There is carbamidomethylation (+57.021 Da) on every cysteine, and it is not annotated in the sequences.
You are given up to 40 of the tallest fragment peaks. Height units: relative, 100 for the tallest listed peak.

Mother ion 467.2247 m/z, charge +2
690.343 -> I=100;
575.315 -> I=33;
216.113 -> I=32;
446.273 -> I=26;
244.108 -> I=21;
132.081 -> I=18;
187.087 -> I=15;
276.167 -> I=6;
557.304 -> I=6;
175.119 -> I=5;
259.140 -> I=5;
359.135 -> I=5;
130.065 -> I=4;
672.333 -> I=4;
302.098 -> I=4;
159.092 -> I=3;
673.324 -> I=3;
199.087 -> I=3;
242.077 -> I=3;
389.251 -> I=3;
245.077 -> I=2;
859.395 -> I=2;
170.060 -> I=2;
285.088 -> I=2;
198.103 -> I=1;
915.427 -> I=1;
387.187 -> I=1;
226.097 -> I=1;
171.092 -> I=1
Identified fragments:
175.12,y1 +R
276.17,y2 +T
389.25,y3 +I
446.27,y4 +G
575.32,y5 +E
690.34,y6 +D
244.11,b2 +GW
359.14,b3 +D
259.14,y2-NH3
557.30,y5-H2O
672.33,y6-H2O
859.40,y7-NH3
226.10,b2-H2O
216.11,a2
245.08,int DE
302.10,int DEG
159.09,Imm-W
Interpretation: GWDEGITR (very high)
Modifications: none; Formula: C40H60N12O14; Share of listed intensity explained: 82%; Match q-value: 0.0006; From protein: peptidylprolyl isomerase (LOC113494163, A0A7E5VIP0); Measured neutral mass: 932.435 Da; Order not shown by the fragments: G1-W2

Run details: Species in the dataset: Spodoptera frugiperda and Trichoplusia ni. Experimental condition: strain: High Five; material: cells; extract: tryptic peptides, high pH reversed-phase prefractionated; method: MaxQuant Andromeda peak list, HCD FTMS. Protease used: trypsin. Fragments with a clear isotope pattern were recalculated as singly charged ions.